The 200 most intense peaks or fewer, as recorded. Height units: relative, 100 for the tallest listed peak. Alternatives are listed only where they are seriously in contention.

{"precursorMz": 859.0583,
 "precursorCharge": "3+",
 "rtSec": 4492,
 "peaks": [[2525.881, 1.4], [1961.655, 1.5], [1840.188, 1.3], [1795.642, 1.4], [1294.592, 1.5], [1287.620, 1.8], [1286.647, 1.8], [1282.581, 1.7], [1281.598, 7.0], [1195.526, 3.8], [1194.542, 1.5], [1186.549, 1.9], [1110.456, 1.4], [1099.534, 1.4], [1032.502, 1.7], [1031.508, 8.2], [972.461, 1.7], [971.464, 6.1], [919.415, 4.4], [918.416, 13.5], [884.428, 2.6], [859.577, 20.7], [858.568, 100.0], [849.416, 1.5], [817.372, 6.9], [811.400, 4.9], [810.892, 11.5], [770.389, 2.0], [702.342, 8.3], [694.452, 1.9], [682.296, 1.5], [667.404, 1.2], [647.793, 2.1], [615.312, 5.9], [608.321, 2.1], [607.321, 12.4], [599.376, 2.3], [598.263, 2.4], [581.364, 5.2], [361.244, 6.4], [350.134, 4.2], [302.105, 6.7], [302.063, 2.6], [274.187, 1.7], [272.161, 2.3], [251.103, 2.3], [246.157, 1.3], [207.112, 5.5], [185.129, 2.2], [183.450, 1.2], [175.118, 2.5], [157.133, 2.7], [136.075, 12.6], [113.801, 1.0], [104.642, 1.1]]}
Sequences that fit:
1. ALSMTGGHGDGPNVSYLTDSPDEVR, near certain, 99%
Modified residues: none
Theoretical neutral mass: 2574.1656 Da
Precursor mass error: -4.9 ppm
Cleavages seen: 11 of 24
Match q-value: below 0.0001
Protein: Amidohydrolase (BSQ49_05870, A0A3S6QP13)
Residues: 138-162
Organism: Liquorilactobacillus hordei
Interpreted peaks: y1 (175.12), y2 (274.19), y5 (615.31), y6 (702.34), y7 (817.37), y8 (918.42), y9 (1031.51), y11 (1281.60), b2 (185.13), b3 (272.16), b13 (1195.53), b13^2 (598.26), b14 (1294.59), b14^2 (647.79), b15-H2O^2 (682.30), a2 (157.13), internal SY (251.10), imm(Y) (136.08), y8 13C (919.42), y9 13C (1032.50)

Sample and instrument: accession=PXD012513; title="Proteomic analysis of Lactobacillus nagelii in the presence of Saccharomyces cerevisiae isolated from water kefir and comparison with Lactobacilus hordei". The sample: organism: Liquorilactobacillus hordei; strain: TMW 1.1822; material: whole culture cells; treatment: none (single culture); time: 10 hour; medium: water kefir medium. For digestion, trypsin was used. Measured on Q Exactive HF (HCD).